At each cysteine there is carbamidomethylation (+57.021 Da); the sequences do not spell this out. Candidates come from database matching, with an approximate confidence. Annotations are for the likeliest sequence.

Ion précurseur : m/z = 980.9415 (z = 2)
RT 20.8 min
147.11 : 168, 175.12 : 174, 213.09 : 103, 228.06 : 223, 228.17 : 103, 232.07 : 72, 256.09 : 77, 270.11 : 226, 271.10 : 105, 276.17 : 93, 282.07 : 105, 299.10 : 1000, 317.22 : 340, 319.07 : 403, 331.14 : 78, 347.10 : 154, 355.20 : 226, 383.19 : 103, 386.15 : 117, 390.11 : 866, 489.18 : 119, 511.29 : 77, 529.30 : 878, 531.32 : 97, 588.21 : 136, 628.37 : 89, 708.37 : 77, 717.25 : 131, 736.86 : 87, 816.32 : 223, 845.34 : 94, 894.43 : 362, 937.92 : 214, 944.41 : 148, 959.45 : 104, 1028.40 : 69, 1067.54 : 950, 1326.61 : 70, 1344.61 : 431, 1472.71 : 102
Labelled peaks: 529.30 -> y5, 390.11 -> b3, 1344.61 -> y12, 319.07 -> b2, 317.22 -> y3, 270.11 -> int PDG, 147.11 -> y1, 588.21 -> int PCQSD, 717.25 -> int PCQSDE, 489.18 -> b4, 386.15 -> int PCQ, 228.17 -> int VK, 383.19 -> int PDGI, 213.09 -> int PD, 1472.71 -> y13, 628.37 -> y6, 736.86 -> y13++, 331.14 -> int CAV, 511.29 -> y5-H2O, 232.07 -> int CA, 1326.61 -> y12-H2O
Peptide call: (carb)-DCAVKPCQSDEVPDGIK [99%]
Modifications: carbamylation on the N-terminus | Monoisotopic mass: 1959.8666 Da | Error: +0.9 ppm | Matched intensity: 51% | Protein match: ERO1-like protein alpha (ERO1A, Q96HE7) | Order not fixed by the main ion series: D1-C2, P6-E11, P13-D14, G15-I16

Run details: Taxonomy: Homo sapiens. Experimental condition: material: lung tissue; clinical group: lung squamous cell carcinoma tumor; method: label-free LC-MS/MS, Q Exactive, basic reversed-phase fractionation; fraction: bRPLC fraction 11. The digestion used trypsin. Fragmentation by HCD.